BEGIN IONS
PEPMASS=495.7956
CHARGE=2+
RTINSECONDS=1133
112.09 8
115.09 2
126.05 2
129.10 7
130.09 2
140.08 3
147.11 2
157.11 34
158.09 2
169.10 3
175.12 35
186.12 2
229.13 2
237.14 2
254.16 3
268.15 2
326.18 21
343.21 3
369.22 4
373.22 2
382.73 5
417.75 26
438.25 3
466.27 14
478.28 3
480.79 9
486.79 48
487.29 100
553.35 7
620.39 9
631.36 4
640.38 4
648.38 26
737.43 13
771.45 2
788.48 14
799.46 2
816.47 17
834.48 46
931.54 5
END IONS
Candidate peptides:
* RPPSPLPAR (confidence 99%)
Elemental formula: C44H75N15O11
Error: -0.4 ppm
Intensity explained: 88%
Bond coverage: 8 of 8
Neutral mass: 989.577 Da
Residues whose order the peaks leave open: none
Ions assigned: {"112.09": "imm. R-NH3", "157.11": "y1-H2O+", "158.09": "y1-NH3+", "169.10": "internal-PA", "175.12": "y1+", "229.13": "y2-NH3+", "237.14": "b2-NH3+", "254.16": "b2+", "268.15": "b5++", "326.18": "y3-NH3+", "343.21": "y3+", "369.22": "y7++", "373.22": "b7++", "417.75": "y8++", "438.25": "b4+", "486.79": "parent-H2O++", "487.29": "parent-NH3++", "553.35": "y5+", "620.39": "a6+", "631.36": "b6-NH3+", "640.38": "y6+", "648.38": "b6+", "737.43": "y7+", "788.48": "a8+", "816.47": "b8+", "834.48": "y8+"}

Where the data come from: Recorded for this sample: run type: standard. The fragmentation method was HCD. The sample consists of synthetic peptides.